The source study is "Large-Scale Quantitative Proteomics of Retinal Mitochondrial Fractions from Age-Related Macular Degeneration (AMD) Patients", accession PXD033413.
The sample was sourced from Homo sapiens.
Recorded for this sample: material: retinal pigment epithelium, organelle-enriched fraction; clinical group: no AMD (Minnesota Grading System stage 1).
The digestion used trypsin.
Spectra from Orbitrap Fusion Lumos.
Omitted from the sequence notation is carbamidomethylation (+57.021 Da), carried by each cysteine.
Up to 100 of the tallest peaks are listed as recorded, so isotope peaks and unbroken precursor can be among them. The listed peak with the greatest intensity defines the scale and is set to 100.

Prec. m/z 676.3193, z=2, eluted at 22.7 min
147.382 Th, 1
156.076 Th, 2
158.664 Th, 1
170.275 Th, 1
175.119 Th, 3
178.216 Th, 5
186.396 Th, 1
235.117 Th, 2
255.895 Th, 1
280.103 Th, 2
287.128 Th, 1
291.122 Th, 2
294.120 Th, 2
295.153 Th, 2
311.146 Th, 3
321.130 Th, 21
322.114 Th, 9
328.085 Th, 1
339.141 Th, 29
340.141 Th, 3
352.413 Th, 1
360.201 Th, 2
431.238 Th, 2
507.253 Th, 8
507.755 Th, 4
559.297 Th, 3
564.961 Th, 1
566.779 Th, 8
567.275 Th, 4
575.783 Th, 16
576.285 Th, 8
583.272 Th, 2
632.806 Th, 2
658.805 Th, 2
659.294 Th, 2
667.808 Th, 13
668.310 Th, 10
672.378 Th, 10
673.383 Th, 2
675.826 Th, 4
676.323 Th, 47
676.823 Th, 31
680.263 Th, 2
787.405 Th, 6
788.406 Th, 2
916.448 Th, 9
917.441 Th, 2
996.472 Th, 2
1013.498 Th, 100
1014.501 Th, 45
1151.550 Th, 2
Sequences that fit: {"SNHPEDLQAANR": "99%"}
Modifications: none | Molecular formula: C54H86N20O21 | Precursor error: -2.7 ppm | Matched intensity: 92% | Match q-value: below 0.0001 | Species: Homo sapiens | Order not fixed by the main ion series: A10-N11
Explained peaks: 175.12 y1, 235.12 int HP, 311.15 a3, 321.13 b3-H2O, 322.11 b3-NH3, 339.14 b3, 340.14 b3 iso1, 360.20 y3, 431.24 y4, 507.25 y9++, 507.76 y9++ iso1, 559.30 y5, 566.78 y10-H2O++, 567.28 y10-H2O++ iso1, 575.78 y10++, 576.29 y10++ iso1, 583.27 int PEDLQ, 632.81 y11++, 667.81 precursor-NH3++, 668.31 precursor-NH3++ iso1, 672.38 y6, 673.38 y6 iso1, 676.32 precursor++, 676.82 precursor++ iso1, 680.26 b6, 787.41 y7, 788.41 y7 iso1, 916.45 y8, 996.47 y9-NH3, 1013.50 y9, 1014.50 y9 iso1